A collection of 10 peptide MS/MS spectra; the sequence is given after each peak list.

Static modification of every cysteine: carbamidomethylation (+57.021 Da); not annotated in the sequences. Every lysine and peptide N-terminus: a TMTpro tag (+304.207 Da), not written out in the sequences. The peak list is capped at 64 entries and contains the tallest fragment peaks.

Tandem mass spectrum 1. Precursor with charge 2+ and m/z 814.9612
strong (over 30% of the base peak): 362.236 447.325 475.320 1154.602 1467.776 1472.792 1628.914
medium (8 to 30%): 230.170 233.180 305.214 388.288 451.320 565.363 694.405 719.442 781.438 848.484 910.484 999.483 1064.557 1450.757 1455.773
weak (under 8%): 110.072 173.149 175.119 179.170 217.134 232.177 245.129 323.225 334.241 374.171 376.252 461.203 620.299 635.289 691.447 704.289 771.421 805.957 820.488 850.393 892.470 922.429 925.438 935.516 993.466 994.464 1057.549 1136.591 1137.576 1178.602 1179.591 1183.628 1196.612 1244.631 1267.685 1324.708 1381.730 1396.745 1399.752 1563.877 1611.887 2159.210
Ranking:
  GLPFESENK (99%)
Precursor error: +0.7 ppm; Intensity explained: 62%; Backbone bonds with an ion: 8 of 8; Measured neutral mass: 1627.908 Da
Assigned peaks: p+ 1628.914, b2+ 475.320, y7+ 1154.602, b1+ 362.236, a2+ 447.325, y1+ 451.320, y4+ 781.438, cleaved tag 305.214, y2+ 565.363, b5+ 848.484, b4+ 719.442, y5+ 910.484, b7+ 1064.557, y3+ 694.405, b8+ 1178.602, y6+ 1057.549, int(PFE) 374.171, b6+ 935.516, a4+ 691.447, y7-NH3+ 1137.576, y8+ 1267.685, int(PF-CO) 217.134, p-H2O++ 805.957, a5+ 820.488, y7-H2O+ 1136.591, int(PF) 245.129, a1+ 334.241, y5-H2O+ 892.470, int(PFESEN) 704.289, int(PFES) 461.203

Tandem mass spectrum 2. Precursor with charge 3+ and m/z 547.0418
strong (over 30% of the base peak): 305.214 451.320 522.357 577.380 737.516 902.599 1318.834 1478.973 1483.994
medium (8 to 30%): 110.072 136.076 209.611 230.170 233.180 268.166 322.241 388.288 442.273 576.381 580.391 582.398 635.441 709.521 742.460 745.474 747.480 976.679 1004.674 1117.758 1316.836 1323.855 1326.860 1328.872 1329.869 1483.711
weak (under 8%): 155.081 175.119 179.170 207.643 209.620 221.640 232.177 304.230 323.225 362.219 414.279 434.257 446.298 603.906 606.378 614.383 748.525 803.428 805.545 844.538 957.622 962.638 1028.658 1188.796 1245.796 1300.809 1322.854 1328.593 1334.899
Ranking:
  KPGLIAK (99%)
Precursor error: +1.3 ppm; Intensity explained: 38%; Backbone bonds with an ion: 6 of 6; Measured neutral mass: 1638.104 Da
Assigned peaks: y6+ 902.599, b1+ 737.516, y2+ 522.357, y1+ 451.320, cleaved tag 305.214, a1+ 709.521, b4+ 1004.674, y3+ 635.441, b5+ 1117.758, a4+ 976.679, int(PGL) 268.166, b3++ 446.298, y5+ 805.545, b6+ 1188.796, y4+ 748.525

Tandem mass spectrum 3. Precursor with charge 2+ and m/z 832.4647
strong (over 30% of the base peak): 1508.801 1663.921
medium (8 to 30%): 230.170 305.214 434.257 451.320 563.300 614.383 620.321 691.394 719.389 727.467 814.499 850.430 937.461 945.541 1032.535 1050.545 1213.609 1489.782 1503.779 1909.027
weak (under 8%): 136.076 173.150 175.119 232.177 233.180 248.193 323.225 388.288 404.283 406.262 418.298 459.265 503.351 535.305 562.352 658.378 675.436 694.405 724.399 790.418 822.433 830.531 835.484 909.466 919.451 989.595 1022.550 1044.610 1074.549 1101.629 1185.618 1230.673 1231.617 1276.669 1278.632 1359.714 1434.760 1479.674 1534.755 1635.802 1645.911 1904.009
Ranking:
  EEGVMSLYK (99%)
Precursor error: +0.0 ppm; Intensity explained: 61%; Backbone bonds with an ion: 8 of 8; Measured neutral mass: 1662.915 Da
Assigned peaks: p+ 1663.921, y1+ 451.320, y2+ 614.383, b6+ 937.461, b4+ 719.389, b1+ 434.257, y4+ 814.499, b5+ 850.430, y5+ 945.541, b7+ 1050.545, b8+ 1213.609, b3+ 620.321, cleaved tag 305.214, b7-H2O+ 1032.535, b2+ 563.300, y3+ 727.467, a4+ 691.394, y7+ 1101.629, b6-H2O+ 919.451, y8+ 1230.673, a7+ 1022.550, a8+ 1185.618, a1+ 406.262, a2+ 535.305, a5+ 822.433, y6+ 1044.610, a6+ 909.466, imm(Y) 136.076

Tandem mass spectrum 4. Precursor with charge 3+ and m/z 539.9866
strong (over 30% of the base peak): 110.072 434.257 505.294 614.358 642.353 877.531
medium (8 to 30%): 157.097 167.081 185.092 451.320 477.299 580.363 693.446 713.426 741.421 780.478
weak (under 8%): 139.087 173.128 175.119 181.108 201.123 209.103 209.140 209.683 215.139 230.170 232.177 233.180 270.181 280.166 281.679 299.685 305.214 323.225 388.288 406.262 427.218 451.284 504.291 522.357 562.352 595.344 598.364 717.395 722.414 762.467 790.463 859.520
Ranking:
  EAHVPSLEK (99%)
Precursor error: -0.2 ppm; Intensity explained: 93%; Backbone bonds with an ion: 8 of 8; Measured neutral mass: 1616.938 Da
Assigned peaks: b3+ 642.353, b2+ 505.294, imm(H) 110.072, a3+ 614.358, b1+ 434.257, y5+ 877.531, y1+ 451.320, y2+ 580.363, y4+ 780.478, y3+ 693.446, int(PS) 185.092, int(PS-CO) 157.097, b4+ 741.421, a4+ 713.426, int(PS-H2O) 167.081, a2+ 477.299, cleaved tag 305.214, int(SL-CO) 173.128, y2-H2O+ 562.352, a1+ 406.262, y4-H2O+ 762.467, int(AH) 209.103, int(PSLE) 427.218, int(AH-CO) 181.108, int(SL) 201.123, y5-H2O+ 859.520, y2-H2O++ 281.679

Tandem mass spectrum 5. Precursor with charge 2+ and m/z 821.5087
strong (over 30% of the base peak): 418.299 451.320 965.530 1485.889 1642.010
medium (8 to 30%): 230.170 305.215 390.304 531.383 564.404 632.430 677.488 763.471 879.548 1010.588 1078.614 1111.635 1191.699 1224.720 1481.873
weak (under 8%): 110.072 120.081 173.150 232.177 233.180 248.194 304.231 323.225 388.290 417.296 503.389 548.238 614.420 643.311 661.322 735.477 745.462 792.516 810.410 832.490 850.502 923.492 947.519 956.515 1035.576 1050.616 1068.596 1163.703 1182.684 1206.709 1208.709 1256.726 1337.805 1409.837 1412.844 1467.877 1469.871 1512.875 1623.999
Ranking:
  IITMSDLIK (99%)
Precursor error: -0.2 ppm; Intensity explained: 72%; Backbone bonds with an ion: 8 of 8; Measured neutral mass: 1641.003 Da
Assigned peaks: p+ 1642.010, b1+ 418.299, y1+ 451.320, b6+ 965.530, b7+ 1078.614, b2+ 531.383, y3+ 677.488, a1+ 390.304, y8+ 1224.720, cleaved tag 305.215, b8+ 1191.699, y7+ 1111.635, b3+ 632.430, y5+ 879.548, y2+ 564.404, b4+ 763.471, y6+ 1010.588, y4+ 792.516, b5+ 850.502, b4-H2O+ 745.462, b3-H2O+ 614.420, a2+ 503.389, a7+ 1050.616, a8+ 1163.703, b6-H2O+ 947.519, a4+ 735.477, b5-H2O+ 832.490, y8-H2O+ 1206.709

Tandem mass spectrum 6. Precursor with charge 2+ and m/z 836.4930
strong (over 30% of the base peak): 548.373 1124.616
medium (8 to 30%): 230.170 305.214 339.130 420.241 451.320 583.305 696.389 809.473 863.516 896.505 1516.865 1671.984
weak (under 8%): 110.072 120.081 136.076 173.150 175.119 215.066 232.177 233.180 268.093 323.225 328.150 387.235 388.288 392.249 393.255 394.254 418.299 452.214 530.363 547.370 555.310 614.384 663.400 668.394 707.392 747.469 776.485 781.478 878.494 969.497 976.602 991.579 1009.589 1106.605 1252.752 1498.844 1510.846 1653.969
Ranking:
  DYLISLDPK (99%)
Precursor error: -1.5 ppm; Intensity explained: 77%; Backbone bonds with an ion: 8 of 8; Measured neutral mass: 1670.971 Da
Assigned peaks: y2+ 548.373, b7+ 1124.616, b3+ 696.389, p+ 1671.984, b4+ 809.473, b1+ 420.241, b2+ 583.305, y1+ 451.320, cleaved tag 305.214, b5+ 896.505, y5+ 863.516, y3+ 663.400, a3+ 668.394, b6-H2O+ 991.579, b5-H2O+ 878.494, a4+ 781.478, y6+ 976.602, b6+ 1009.589, a2+ 555.310, y4+ 776.485, imm(Y) 136.076, b7-H2O+ 1106.605, a1+ 392.249, y8+ 1252.752, y2-H2O+ 530.363

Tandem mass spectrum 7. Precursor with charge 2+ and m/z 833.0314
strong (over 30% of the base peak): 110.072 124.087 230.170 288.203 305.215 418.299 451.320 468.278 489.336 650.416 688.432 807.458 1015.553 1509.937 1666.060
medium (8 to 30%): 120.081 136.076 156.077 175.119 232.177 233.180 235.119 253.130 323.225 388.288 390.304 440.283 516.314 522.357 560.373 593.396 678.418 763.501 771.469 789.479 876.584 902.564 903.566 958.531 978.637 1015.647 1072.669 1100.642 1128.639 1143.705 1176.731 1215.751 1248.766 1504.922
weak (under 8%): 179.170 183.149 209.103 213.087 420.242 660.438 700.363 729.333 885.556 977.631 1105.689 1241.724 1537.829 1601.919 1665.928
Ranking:
  IAAQTLLGAAK (99%)
Precursor error: +0.0 ppm; Intensity explained: 39%; Backbone bonds with an ion: 10 of 10; Measured neutral mass: 1664.048 Da
Assigned peaks: y1+ 451.320, b1+ 418.299, cleaved tag 305.215, y4+ 650.416, b2+ 489.336, b4+ 688.432, y2+ 522.357, b5+ 789.479, y5+ 763.501, a1+ 390.304, b3+ 560.373, b7+ 1015.647, y3+ 593.396, y6+ 876.584, b6+ 902.564, b8+ 1072.669, b9+ 1143.705, b5-H2O+ 771.469, y9+ 1176.731, y8+ 1105.689, a4+ 660.438, y7+ 977.631

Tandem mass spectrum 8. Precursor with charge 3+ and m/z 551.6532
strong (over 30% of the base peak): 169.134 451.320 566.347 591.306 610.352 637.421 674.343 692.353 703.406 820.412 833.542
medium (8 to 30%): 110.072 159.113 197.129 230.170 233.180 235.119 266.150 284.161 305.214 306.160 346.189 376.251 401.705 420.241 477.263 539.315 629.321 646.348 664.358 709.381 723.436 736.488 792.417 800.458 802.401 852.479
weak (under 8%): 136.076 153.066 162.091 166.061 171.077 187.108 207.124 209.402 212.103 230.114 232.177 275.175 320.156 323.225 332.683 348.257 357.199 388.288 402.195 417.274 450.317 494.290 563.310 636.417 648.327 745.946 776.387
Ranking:
  DGNTQPVSVK (99%)
Precursor error: -0.8 ppm; Intensity explained: 60%; Backbone bonds with an ion: 8 of 9; Measured neutral mass: 1651.938 Da
Assigned peaks: y3+ 637.421, y1+ 451.320, b3+ 591.306, int(PV-CO) 169.134, b5+ 820.412, b4+ 692.353, b4-H2O+ 674.343, y5+ 833.542, b2+ 477.263, b1+ 420.241, int(PV) 197.129, cleaved tag 305.214, y4+ 736.488, int(PVS) 284.161, a5+ 792.417, int(PVS-H2O) 266.150, b5-H2O+ 802.401, int(VS-CO) 159.113, a4+ 664.358, y5++ 417.274, int(TQ-H2O) 212.103, int(TQ) 230.114, a3+ 563.310, int(VS) 187.108

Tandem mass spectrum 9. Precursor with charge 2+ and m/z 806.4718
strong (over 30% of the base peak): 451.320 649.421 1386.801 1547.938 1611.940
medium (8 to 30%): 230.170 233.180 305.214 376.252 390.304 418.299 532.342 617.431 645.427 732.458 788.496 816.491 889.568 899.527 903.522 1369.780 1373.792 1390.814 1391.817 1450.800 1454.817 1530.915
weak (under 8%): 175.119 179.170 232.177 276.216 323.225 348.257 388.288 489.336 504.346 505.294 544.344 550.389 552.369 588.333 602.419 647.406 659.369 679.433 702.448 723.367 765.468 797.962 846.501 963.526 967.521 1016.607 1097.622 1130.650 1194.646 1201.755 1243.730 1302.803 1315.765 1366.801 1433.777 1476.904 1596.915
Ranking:
  LNIGNM[+15.9949]PTK (99%)
Precursor error: -1.3 ppm; Intensity explained: 46%; Backbone bonds with an ion: 8 of 8; Measured neutral mass: 1610.929 Da
Assigned peaks: y3+ 649.421, p+ 1611.940, y1+ 451.320, b1+ 418.299, b2+ 532.342, cleaved tag 305.214, b5+ 816.491, y6-CH4SO+ 903.522, b3+ 645.427, y4-CH4SO+ 732.458, a1+ 390.304, a3+ 617.431, b6-CH4SO+ 899.527, a5+ 788.496, y8-CH4SO+ 1130.650, b4+ 702.448, b6+ 963.526, y7-CH4SO+ 1016.607, y6+ 967.521, b8-CH4SO+ 1097.622, y5-CH4SO+ 846.501, a2+ 504.346, p-NH3++ 797.962, y8+ 1194.646, y2+ 552.369

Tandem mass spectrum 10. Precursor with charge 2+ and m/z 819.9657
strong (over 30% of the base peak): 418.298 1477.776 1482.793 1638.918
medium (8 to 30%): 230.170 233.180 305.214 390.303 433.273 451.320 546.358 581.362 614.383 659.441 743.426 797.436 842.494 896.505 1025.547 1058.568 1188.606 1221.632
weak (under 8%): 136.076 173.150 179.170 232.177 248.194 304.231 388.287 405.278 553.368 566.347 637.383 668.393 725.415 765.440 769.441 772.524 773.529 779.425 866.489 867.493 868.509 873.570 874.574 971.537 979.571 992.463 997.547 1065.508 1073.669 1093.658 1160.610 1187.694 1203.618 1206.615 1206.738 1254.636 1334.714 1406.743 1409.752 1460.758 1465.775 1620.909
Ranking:
  LYSEVEYK (99%)
Precursor error: +0.4 ppm; Intensity explained: 59%; Backbone bonds with an ion: 7 of 7; Measured neutral mass: 1637.917 Da
Assigned peaks: p+ 1638.918, b1+ 418.298, b6+ 1025.547, y1+ 451.320, b4+ 797.436, y2+ 614.383, y3+ 743.426, cleaved tag 305.214, b5+ 896.505, y7+ 1221.632, b2+ 581.362, a1+ 390.303, y4+ 842.494, y6+ 1058.568, b7+ 1188.606, b3+ 668.393, y5+ 971.537, a5+ 868.509, b4-H2O+ 779.425, a4+ 769.441, y3-H2O+ 725.415, a2+ 553.368, a7+ 1160.610, a6+ 997.547, imm(Y) 136.076, y7-H2O+ 1203.618

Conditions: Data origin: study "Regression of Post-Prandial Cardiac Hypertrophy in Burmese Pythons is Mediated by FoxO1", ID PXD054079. Organism(s): Python bivittatus. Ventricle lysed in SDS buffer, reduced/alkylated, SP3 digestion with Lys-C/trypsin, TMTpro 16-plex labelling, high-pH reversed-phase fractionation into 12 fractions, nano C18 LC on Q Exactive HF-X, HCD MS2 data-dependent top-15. enzyme=trypsin. Acquisition instrument: Q Exactive HF-X. Note that fragments of known charge are reported as if singly charged.